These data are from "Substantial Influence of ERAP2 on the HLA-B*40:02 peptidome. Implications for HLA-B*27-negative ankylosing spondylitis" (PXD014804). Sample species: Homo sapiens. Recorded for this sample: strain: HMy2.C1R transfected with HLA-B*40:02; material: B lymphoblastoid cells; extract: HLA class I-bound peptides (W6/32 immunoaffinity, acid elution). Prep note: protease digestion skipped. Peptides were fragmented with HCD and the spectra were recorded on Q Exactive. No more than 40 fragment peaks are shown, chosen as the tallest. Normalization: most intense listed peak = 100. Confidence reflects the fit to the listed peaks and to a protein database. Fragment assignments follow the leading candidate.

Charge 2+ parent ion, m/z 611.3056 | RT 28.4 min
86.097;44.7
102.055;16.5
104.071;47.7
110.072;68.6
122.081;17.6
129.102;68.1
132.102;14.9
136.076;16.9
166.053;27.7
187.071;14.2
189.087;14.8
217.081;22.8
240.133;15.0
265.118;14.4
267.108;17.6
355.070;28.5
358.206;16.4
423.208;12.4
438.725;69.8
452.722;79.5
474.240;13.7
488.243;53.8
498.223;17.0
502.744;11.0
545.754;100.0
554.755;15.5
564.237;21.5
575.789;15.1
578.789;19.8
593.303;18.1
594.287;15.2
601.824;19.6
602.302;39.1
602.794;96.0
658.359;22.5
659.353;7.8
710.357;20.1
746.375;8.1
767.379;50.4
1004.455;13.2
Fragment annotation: 132.102: y1+, 423.208: b3+, 710.357: b6+, 767.379: b7+, 452.722: b8++, 488.243: b9++, 545.754: b10++, 602.302: prec-H2O++, 602.794: prec-NH3++, 187.071: int AD, 267.108: int EH, 86.097: Imm-L/I, 102.055: Imm-E, 110.072: Imm-H
Proposed sequence: REHSSLGHADL
Probability: 0.90
Modified residues: none
Chemical formula: C50H80N18O18
Backbone bonds with an ion: 6 of 10